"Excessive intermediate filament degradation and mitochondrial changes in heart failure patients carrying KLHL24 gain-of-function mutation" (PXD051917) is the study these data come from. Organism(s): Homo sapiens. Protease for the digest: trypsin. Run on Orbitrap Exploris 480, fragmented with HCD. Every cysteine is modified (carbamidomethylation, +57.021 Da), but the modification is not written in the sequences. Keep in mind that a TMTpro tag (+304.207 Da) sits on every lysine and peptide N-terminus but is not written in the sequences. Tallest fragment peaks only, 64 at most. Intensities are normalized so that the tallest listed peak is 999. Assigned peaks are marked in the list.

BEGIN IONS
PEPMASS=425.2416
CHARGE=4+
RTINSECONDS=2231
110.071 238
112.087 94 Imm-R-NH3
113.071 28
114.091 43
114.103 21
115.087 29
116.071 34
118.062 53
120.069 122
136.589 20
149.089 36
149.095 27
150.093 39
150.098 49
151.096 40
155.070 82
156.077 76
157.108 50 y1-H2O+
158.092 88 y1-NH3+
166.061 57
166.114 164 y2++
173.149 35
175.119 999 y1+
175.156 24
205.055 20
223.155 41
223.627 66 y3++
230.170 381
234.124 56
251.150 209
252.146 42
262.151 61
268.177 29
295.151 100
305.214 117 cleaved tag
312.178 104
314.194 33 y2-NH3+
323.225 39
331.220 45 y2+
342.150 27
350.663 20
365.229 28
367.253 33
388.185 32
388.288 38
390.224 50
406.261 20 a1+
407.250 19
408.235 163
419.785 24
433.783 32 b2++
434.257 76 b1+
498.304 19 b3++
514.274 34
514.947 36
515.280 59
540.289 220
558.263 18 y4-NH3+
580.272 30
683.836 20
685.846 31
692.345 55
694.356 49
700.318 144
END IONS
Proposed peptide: EKEQEDRR (confidence 0.99)
Mods: only the fixed ones
Chemical formula: C58[13C]14H122N18[15N]4O24
Calculated mass: 1696.9353 Da
Share of listed intensity explained: 36%
Protein match: Src substrate cortactin (CTTN, Q14247)
Protein positions: 360-367
Organism: Homo sapiens